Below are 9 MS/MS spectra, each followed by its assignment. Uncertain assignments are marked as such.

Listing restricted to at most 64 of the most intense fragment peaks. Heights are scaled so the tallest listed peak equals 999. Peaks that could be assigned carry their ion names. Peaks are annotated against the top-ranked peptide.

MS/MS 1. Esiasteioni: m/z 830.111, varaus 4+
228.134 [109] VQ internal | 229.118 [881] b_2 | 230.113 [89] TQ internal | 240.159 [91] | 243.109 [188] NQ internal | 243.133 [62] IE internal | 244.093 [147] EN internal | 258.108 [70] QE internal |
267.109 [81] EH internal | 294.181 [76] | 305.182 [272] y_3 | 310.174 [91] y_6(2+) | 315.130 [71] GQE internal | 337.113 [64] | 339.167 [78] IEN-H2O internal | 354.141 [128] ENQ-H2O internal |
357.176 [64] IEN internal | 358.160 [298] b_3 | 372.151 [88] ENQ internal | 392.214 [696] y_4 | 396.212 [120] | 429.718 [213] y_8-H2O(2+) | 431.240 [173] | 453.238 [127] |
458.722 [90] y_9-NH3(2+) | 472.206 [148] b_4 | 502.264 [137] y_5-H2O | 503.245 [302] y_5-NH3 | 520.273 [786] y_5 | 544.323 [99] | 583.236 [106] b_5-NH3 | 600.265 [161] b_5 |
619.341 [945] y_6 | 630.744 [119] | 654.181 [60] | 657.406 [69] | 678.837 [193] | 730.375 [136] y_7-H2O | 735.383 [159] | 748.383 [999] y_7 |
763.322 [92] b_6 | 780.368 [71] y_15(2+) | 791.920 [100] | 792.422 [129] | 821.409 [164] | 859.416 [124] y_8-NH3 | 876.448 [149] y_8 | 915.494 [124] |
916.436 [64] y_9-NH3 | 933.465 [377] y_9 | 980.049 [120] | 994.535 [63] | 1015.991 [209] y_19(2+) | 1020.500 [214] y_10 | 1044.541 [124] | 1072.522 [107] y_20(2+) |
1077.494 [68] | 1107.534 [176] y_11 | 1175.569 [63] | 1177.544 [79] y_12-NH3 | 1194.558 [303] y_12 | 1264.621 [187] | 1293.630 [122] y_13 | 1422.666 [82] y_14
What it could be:
- DIENQYETQITQIEHEVSSSGQEVQSSAK plus an iron(III) ion in place of three protons (+52.911 Da), site not determined - very likely, 90%

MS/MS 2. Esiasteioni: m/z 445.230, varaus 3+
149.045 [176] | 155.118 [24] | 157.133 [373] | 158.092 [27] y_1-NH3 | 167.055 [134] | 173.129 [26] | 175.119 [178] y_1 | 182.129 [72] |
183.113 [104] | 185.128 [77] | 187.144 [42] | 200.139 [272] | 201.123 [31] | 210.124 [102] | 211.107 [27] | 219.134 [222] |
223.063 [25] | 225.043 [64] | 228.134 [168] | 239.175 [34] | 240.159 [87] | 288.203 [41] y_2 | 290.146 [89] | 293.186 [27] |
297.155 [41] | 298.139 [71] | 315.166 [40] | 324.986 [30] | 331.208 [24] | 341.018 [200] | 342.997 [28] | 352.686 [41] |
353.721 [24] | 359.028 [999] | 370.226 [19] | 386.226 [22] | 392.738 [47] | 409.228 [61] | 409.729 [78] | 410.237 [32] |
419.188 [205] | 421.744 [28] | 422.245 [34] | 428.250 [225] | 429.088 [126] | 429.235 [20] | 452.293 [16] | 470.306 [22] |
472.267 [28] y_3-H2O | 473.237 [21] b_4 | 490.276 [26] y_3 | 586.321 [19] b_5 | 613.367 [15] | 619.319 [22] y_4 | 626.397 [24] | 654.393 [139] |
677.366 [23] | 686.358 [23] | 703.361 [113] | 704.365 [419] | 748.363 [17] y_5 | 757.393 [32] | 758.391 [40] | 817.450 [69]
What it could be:
- KNTELEEW(ox)LR - toss-up, 40%
- anything else - toss-up, 60%

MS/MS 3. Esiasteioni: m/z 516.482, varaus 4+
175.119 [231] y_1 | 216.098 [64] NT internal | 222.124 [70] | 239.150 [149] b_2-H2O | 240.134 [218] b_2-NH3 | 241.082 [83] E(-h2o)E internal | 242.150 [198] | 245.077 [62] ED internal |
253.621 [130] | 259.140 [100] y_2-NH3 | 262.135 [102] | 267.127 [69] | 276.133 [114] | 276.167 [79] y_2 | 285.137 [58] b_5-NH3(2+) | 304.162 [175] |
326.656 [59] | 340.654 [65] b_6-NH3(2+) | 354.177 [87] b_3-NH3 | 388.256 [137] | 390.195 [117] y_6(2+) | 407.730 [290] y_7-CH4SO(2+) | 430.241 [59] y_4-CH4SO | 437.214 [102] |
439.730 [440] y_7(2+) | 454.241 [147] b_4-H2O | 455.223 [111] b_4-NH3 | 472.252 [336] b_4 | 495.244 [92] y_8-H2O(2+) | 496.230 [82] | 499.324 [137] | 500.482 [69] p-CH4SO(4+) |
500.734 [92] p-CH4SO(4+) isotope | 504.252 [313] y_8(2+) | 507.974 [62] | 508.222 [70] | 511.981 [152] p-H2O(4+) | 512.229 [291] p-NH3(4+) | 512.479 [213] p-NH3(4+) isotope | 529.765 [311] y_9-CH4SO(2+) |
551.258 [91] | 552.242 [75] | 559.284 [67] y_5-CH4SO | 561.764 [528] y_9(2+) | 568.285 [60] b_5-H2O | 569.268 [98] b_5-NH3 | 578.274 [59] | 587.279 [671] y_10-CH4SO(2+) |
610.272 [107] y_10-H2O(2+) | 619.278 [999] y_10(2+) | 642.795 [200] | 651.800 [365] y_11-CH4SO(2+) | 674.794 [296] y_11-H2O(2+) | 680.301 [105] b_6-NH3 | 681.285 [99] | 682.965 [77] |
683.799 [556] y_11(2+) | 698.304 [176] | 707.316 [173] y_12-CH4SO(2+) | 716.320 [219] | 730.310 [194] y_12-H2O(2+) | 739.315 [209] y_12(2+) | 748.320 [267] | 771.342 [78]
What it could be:
- QKNTNE(-h2o)EDDEVREAM(ox)TR - toss-up, 60%
- QKNTNEE(-h2o)DDEVREAM(ox)TR - long shot, 15%
- QKNT(-h2o)NEEDDEVREAM(ox)TR - long shot, 10%
- anything else - long shot, 15%

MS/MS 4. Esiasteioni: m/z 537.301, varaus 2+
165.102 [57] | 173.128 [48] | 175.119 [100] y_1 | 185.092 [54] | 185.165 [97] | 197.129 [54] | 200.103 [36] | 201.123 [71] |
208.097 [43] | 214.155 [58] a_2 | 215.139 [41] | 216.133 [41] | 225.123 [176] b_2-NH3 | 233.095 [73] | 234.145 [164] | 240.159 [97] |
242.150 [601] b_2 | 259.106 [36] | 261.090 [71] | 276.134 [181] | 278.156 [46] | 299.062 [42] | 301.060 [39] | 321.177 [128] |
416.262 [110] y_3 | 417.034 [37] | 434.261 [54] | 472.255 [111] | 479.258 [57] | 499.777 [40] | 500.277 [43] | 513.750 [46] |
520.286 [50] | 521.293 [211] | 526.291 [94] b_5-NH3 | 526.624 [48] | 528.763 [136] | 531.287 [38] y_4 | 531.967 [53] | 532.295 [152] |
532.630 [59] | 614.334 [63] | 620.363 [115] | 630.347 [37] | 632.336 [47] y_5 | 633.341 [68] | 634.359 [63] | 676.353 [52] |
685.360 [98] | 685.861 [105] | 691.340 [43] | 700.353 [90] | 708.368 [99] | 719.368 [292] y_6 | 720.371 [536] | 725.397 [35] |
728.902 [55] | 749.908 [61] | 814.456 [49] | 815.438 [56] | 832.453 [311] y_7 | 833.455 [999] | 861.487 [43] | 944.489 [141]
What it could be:
- LQISTN(deam)LQR - very likely, 95%

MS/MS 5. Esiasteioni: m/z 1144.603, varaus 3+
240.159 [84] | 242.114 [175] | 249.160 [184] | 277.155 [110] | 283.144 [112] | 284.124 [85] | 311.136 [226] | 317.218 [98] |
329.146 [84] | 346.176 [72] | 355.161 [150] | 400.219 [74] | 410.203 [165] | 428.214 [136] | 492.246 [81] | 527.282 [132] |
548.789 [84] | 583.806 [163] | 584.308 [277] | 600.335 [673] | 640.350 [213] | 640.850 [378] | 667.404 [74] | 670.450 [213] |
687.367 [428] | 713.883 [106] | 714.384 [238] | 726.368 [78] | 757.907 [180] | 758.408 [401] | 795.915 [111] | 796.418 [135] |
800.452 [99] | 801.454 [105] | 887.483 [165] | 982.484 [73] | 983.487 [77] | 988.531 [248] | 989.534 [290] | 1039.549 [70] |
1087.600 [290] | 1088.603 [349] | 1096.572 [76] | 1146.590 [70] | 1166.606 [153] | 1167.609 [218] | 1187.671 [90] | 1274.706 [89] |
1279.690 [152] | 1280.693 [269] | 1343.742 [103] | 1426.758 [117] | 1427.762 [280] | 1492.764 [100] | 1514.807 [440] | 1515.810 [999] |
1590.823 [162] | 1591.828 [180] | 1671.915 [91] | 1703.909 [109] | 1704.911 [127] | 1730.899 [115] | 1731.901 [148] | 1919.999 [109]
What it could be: unassigned

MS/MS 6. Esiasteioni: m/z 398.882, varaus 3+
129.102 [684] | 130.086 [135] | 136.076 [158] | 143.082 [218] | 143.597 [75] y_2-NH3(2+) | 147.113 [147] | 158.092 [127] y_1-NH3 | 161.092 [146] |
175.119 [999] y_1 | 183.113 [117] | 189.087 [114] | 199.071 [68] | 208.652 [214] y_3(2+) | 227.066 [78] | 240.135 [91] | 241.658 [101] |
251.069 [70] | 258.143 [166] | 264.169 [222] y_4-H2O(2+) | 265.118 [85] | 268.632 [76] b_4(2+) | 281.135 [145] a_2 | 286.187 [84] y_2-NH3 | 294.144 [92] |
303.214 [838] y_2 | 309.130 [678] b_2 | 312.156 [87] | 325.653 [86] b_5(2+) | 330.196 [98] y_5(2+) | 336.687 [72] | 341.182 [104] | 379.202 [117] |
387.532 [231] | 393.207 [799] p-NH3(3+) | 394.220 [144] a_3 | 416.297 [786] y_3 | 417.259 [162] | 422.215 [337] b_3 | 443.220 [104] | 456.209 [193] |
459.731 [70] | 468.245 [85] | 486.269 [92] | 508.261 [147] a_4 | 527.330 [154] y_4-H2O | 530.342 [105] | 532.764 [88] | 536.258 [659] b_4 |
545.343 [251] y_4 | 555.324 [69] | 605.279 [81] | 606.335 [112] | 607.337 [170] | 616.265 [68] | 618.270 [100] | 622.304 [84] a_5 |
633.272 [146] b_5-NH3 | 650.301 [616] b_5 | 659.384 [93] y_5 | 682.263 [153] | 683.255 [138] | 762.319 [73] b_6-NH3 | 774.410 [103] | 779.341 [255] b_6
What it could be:
- (cam)-NHINNELKR - toss-up, 50%
- NH(cam)INNELKR - long shot, 25%
- anything else - long shot, 25%

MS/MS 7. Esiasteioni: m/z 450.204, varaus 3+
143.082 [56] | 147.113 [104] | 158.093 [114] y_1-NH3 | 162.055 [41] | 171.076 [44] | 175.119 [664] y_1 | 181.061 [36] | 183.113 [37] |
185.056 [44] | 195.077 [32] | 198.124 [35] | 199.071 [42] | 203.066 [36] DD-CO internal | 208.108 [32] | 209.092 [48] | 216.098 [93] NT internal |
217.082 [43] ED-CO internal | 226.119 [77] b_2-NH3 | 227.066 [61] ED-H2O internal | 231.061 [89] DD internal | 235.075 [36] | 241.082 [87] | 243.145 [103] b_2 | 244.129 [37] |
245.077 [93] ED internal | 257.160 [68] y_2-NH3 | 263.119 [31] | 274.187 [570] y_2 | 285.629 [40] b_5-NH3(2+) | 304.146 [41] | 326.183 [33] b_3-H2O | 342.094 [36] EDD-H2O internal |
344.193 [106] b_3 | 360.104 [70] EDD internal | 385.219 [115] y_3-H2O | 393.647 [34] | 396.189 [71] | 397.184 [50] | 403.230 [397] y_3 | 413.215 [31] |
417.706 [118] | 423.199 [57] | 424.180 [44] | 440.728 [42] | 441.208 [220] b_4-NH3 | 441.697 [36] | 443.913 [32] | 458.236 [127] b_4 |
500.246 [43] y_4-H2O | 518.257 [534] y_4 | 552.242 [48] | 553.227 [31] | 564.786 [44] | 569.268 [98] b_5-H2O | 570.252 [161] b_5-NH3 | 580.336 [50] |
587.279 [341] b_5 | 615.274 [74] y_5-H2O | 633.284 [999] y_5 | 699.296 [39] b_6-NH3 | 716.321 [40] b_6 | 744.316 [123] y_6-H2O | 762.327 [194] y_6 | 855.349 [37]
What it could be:
- KNTNEEDDEVR - near certain, 99%

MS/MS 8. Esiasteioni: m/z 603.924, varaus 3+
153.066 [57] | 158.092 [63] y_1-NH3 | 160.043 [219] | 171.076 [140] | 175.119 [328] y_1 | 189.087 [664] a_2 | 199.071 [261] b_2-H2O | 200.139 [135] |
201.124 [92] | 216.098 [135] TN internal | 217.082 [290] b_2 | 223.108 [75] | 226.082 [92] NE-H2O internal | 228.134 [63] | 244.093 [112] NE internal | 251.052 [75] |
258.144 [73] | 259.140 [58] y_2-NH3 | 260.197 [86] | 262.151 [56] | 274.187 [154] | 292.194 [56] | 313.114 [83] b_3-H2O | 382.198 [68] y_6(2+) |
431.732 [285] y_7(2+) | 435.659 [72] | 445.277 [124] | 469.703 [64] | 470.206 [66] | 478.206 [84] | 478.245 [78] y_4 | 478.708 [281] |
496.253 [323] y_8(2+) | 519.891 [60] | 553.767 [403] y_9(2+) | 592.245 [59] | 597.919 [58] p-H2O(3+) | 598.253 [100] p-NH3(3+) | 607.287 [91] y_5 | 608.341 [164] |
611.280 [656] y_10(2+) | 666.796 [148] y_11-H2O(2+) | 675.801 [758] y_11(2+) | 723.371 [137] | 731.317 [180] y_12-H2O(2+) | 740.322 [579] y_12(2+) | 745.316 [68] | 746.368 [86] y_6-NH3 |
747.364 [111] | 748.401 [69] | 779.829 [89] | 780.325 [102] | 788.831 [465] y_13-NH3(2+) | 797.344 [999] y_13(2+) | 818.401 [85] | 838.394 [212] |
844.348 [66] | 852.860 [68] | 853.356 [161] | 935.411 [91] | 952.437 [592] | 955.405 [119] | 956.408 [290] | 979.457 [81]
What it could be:
- N(deam)TNEEDDEVREAMTR - near certain, 98%

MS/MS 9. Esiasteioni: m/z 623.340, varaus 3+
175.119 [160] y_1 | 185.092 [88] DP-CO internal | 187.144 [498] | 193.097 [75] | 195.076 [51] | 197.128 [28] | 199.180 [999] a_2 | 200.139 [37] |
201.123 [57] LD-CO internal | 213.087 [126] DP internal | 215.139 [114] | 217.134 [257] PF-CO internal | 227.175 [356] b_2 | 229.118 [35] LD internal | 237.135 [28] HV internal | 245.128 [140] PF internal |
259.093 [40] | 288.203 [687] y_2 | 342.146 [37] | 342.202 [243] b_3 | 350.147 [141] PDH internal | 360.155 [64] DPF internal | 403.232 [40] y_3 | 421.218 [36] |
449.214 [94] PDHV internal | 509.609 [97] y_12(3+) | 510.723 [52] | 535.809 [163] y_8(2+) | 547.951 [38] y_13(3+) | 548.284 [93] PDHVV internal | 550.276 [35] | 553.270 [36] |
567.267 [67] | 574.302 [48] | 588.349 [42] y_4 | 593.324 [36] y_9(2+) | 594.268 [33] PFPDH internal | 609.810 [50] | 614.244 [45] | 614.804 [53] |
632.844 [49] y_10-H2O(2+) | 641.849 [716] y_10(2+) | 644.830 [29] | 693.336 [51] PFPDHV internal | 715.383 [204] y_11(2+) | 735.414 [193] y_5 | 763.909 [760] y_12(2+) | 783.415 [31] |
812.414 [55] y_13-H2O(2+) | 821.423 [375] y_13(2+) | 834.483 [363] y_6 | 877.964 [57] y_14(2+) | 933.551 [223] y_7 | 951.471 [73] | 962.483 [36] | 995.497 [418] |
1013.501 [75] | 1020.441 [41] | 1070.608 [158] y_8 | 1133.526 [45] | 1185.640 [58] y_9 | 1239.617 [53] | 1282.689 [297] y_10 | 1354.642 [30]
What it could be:
- LLDPFPDHVVFK(cam)DLR - very likely, 90%

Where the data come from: The sample is from Homo sapiens. Crosslinking mass spectrometry of purified recombinant human MRE11-RAD50-NBS1 (MRN) complex bound to DNA in the presence of ATM, to support cryo-EM structural models of DNA end sensing. One crosslinked gel sample was injected twice with two stepped collision energy settings. Proteolysis was carried out with trypsin. Mass spectrometer used: Orbitrap Exploris 480. Fragment peaks have been charge-reduced to 1+ wherever their charge could be determined.